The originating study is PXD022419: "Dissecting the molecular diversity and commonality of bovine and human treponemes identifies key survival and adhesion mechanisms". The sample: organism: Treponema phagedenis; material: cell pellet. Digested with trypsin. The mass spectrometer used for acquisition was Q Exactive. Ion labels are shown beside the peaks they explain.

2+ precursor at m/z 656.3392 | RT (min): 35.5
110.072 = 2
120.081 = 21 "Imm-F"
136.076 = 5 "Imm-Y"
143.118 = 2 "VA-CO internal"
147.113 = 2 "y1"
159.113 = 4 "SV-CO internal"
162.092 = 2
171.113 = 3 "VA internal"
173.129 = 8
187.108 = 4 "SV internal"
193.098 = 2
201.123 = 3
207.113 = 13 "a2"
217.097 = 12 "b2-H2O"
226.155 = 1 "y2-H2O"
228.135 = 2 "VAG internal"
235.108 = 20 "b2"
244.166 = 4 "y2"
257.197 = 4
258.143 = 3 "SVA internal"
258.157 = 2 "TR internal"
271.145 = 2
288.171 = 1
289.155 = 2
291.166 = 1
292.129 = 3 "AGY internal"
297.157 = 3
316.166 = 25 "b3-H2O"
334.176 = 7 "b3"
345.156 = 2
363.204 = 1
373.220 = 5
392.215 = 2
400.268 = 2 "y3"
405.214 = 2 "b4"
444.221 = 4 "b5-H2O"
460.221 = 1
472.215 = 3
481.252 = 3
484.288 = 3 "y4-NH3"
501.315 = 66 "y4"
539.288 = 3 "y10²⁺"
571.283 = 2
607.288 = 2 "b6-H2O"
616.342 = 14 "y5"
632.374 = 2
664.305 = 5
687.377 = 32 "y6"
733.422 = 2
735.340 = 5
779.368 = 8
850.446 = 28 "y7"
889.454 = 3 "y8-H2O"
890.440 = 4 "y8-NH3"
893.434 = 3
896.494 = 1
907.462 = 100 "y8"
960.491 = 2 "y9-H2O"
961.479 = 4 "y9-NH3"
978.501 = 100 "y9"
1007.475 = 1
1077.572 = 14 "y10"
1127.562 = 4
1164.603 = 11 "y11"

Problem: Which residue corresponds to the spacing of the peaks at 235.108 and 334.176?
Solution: The residue matching the gap of 99.068 is valine (V), residue mass 99.068.

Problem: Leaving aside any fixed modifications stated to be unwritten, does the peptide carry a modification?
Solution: Negative.

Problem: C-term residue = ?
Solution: It is lysine (K).

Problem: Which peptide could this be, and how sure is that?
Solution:
1) FSVAGYADTRPK: very high

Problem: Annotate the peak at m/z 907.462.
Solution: The peak at m/z 907.462 belongs to y8, i.e. the last 8 residues (GYADTRPK), charge 1+.

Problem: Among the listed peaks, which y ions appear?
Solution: y1, y2, y3, y4, y5, y6, y7, y8, y9, y10 and y11.